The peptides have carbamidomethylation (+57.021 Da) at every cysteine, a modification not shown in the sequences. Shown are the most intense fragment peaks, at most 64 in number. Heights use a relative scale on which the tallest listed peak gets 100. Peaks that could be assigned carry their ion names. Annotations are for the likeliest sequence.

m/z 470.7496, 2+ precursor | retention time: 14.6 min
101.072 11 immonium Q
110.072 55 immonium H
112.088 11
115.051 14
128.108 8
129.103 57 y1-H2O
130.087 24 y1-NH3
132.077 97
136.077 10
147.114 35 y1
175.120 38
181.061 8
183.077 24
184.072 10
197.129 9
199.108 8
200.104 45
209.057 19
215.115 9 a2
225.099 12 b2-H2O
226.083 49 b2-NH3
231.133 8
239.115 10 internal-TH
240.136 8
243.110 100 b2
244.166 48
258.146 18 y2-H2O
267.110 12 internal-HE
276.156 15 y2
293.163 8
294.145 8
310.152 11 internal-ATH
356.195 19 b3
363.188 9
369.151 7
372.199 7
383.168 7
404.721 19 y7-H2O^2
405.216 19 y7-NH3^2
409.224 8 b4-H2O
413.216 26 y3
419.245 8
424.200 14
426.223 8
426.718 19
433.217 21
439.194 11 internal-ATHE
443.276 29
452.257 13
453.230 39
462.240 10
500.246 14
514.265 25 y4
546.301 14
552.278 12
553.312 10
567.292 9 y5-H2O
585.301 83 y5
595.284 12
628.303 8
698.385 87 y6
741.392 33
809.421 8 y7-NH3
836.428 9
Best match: NQIATHEK
Certainty: 0.99
Other contenders: -
Mods: none | Formula: C39H65N13O14 | Theoretical neutral mass: 939.4774 Da | Matched intensity: 52% | Cleavages seen: 6 of 7 | Organism: Homo sapiens | Order not fixed by the main ion series: N1-Q2

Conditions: Sample from Homo sapiens. Conditions of this sample: material: cell line; clinical group: cervical cancer; strain: ME180C13. Cleaved with trypsin. Peptides were fragmented with HCD.